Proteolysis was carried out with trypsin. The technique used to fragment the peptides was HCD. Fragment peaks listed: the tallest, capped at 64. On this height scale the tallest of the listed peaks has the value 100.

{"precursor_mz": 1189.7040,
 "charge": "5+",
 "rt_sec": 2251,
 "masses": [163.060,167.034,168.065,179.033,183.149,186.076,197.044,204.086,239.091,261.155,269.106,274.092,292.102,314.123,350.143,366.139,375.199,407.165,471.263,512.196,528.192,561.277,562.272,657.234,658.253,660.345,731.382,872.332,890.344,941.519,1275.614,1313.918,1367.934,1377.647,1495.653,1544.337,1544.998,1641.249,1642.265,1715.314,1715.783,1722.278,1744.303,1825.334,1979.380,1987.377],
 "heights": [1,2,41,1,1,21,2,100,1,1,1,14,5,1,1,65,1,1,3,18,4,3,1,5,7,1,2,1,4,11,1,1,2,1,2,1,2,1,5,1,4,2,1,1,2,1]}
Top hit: no confident match
Measured neutral mass: 5943.484 Da